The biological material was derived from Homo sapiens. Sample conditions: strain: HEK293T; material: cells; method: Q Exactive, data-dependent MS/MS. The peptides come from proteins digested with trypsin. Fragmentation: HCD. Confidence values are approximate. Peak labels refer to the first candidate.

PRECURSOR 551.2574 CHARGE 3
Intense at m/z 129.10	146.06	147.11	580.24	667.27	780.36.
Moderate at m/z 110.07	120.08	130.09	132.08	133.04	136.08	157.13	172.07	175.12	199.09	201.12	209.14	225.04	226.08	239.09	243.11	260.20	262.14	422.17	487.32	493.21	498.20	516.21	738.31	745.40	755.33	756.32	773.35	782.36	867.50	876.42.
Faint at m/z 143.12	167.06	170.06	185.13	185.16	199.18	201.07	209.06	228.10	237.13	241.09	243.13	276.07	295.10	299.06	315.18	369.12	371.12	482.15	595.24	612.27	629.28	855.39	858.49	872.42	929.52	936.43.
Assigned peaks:
147.11,y1 +K
262.14,y2 +D
422.17,y3 +C[+57.0215]
493.21,y4 +A
580.24,y5 +S
667.27,y6 +S
780.36,y7 +I
936.43,y9 +GV
243.11,b2 +NQ
516.21,b5 +GSE
629.28,b6 +L
773.35,b8 +SG
872.42,b9 +V
129.10,y1-H2O
130.09,y1-NH3
226.08,b2-NH3
498.20,b5-H2O
612.27,b6-NH3
755.33,b8-H2O
756.32,b8-NH3
855.39,b9-NH3
201.12,int. LS
243.13,int. EL
276.07,int. C[+57.0215]D
133.04,Imm-C(cam)
Peptide matches:
1) NQGSELSGVISSAC[+57.0215]DK | 99%
Modified residues: carbamidomethylation on C14; Chemical formula: C65H110N20O28S; Share of listed intensity explained: 59%; Bonds covered: 12 of 15; Protein: Mitotic checkpoint serine/threonine-protein kinase BUB1 (BUB1, O43683); Protein's organism: Homo sapiens; Measured neutral mass: 1650.750 Da; Order not fixed by the main ion series: N1-Q2, G3-E5